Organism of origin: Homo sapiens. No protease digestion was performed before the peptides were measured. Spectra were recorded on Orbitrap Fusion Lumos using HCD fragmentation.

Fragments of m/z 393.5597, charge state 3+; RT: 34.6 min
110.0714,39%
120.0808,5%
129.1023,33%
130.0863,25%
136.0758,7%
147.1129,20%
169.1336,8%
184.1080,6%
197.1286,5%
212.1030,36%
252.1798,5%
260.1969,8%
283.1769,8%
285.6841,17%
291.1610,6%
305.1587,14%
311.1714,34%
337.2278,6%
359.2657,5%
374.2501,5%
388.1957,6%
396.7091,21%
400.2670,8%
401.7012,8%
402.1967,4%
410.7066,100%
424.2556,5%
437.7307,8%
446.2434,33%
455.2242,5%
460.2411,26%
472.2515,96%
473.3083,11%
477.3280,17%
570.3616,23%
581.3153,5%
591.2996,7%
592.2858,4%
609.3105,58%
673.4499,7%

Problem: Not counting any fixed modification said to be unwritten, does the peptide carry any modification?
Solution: The answer is no.

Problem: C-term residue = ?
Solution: Lysine, symbol K.

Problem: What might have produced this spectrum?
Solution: RSLDHPNVLK 99%

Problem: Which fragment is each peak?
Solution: [(410.7066, "b7++"), (472.2515, "b4+"), (609.3105, "b5+"), (110.0714, "imm(H)"), (212.1030, "PN internal"), (311.1714, "PNV internal"), (129.1023, "y1-H2O+"), (460.2411, "b8++"), (130.0863, "y1-NH3+"), (570.3616, "y5+"), (147.1129, "y1+"), (285.6841, "y5++"), (305.1587, "b5++"), (473.3083, "y4+"), (401.7012, "b7-H2O++"), (260.1969, "y2+"), (591.2996, "b5-H2O+"), (184.1080, "PN-CO internal"), (581.3153, "a5+"), (455.2242, "b4-NH3+"), (424.2556, "PNVL internal"), (359.2657, "y3+"), (402.1967, "b7-NH3++"), (592.2858, "b5-NH3+")]

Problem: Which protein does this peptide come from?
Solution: LIM domain kinase 2 (LIMK2, P53671), residues 381 to 390.

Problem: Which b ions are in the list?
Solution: b4, b5, b7 and b8.

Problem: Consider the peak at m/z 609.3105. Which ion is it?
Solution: The identity of the m/z 609.3105 peak is b5+: the first 5 residues (RSLDH), charge 1+.